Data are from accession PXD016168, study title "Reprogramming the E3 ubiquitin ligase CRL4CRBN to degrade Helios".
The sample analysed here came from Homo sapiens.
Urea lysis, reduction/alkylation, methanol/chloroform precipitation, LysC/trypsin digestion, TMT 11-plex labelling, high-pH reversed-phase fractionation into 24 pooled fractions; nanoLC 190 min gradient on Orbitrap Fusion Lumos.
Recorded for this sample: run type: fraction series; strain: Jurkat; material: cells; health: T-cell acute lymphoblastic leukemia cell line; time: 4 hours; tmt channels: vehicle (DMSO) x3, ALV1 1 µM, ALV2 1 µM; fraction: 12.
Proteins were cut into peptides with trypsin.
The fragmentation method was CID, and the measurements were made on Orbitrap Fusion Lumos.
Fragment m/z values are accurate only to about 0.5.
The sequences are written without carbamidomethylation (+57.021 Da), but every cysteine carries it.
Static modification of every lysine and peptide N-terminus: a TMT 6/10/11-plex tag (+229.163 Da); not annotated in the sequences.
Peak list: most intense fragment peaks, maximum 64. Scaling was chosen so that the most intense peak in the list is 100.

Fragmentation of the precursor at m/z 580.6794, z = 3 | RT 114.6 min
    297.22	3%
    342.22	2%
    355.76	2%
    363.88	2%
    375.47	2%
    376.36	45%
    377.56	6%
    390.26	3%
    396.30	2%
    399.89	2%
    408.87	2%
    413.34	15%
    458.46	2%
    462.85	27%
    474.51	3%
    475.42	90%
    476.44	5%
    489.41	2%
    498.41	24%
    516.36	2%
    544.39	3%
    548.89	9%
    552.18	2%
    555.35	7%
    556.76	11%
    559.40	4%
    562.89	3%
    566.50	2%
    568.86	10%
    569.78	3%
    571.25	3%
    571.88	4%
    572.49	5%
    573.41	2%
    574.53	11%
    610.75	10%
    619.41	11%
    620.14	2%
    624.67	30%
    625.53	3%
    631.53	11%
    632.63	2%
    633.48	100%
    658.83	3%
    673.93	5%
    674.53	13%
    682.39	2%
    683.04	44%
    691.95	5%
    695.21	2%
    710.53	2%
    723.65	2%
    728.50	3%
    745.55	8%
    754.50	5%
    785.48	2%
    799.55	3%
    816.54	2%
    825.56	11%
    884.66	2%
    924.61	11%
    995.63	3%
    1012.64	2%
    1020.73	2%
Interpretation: CPGPLAVANGVVK
Match confidence: firm, 99%
Competing matches: none in contention
Modifications: only the fixed ones | Chemical formula: C72[13C]8H136N18[15N]2O20S | Calculated mass: 1739.0170 Da | Precursor error: -0.3 ppm | Backbone bonds with an ion: 10 of 12 | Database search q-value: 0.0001 | Species: Homo sapiens | Neutral mass: 1739.016 Da
Matched peaks: 376.36 [y1] | 390.26 [b1] | 413.34 [b6^2] | 462.85 [b7^2] | 475.42 [y2] | 476.44 [y2+i] | 498.41 [b8^2] | 544.39 [b3] | 555.35 [b9^2] | 574.53 [y3] | 624.67 [b11-18^2] | 631.53 [y4] | 632.63 [y4+i] | 633.48 [b11^2] | 673.93 [b12-18^2] | 683.04 [b12^2] | 728.50 [y5-17] | 745.55 [y5] | 754.50 [b5] | 799.55 [y6-17] | 816.54 [y6] | 825.56 [b6] | 924.61 [b7] | 995.63 [b8]